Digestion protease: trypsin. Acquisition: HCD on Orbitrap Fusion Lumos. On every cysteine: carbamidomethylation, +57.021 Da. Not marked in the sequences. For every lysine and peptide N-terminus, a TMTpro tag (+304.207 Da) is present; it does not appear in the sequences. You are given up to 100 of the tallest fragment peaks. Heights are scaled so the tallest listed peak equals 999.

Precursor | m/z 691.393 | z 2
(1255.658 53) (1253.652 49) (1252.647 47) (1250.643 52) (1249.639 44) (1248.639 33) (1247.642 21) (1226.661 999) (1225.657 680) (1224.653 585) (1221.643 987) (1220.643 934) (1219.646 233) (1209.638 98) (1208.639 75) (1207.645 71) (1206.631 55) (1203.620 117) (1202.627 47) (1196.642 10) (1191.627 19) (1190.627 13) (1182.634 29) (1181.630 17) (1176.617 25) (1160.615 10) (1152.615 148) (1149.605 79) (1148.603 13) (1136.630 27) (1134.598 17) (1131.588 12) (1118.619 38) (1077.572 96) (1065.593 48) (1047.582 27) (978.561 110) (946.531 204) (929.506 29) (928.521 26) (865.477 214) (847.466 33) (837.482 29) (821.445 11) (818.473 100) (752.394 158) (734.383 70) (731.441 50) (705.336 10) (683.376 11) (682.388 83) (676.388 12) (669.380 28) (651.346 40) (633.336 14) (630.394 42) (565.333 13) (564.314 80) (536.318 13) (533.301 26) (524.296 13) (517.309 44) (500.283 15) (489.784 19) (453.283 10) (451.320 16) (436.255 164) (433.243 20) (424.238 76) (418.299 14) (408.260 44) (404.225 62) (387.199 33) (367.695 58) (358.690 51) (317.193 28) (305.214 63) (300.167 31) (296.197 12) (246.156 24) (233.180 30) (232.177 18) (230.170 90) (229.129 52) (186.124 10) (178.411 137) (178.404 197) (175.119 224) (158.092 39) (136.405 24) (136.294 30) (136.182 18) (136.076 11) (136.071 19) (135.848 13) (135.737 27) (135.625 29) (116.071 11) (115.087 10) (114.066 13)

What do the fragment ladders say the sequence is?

Precursor record: m/z 691.393 | charge 2+ | neutral mass 1380.771 Da.

From the C-terminus, the y series, with water plus one proton (19.018) as its origin:
y1 175.119: +156.101 = R
y2 246.156: +71.037 = A
y3 317.193: +71.037 = A
y4 404.225: +87.032 = S
y5 517.309: +113.084 = L/I
y6 630.394: +113.085 = L/I
y7 731.441: +101.047 = T
y8 818.473: +87.032 = S
y9 946.531: +128.058 = Q
MH+ exceeds the last y ion by 435.25, corresponding to M with the terminal +304.21

With a proton (1.007) as the starting point, the b ladder from the N-terminus reads:
b1 436.255: +435.248 = M with the terminal +304.21
b2 564.314: +128.059 = Q
b3 651.346: +87.032 = S
b4 752.394: +101.048 = T
b5 865.477: +113.083 = L/I
b6 978.561: +113.084 = L/I
b7 1065.593: +87.032 = S
b8 1136.630: +71.037 = A
Mass difference, last b ion to MH+ minus H2O: 227.14 = maybe A + R, or L/I + N, or Q + V; order not shown

Matched to MQSTLISAAR, 1380.772 Da calc. These steps cannot tell L from I.

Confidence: 0.99
Annotated peaks:
- y1, 175.119
- y2, 246.156
- y3, 317.193
- y4, 404.225
- y5, 517.309
- y6, 630.394
- y7, 731.441
- y8, 818.473
- y9, 946.531
- b1, 436.255
- b2, 564.314
- b3, 651.346
- b4, 752.394
- b5, 865.477
- b6, 978.561
- b7, 1065.593
- b8, 1136.630
- y1-NH3, 158.092
- y2-NH3, 229.129
- y3-NH3, 300.167
- y4-NH3, 387.199
- y5-NH3, 500.283
- y9-H2O, 928.521
- y9-NH3, 929.506
- b3-H2O, 633.336
- b4-H2O, 734.383
- b5-H2O, 847.466
- b7-H2O, 1047.582
- b8-H2O, 1118.619
- a1, 408.260
- a2, 536.318
- a5, 837.482
- precursor-H2O^2, 682.388
- intact tag, 305.214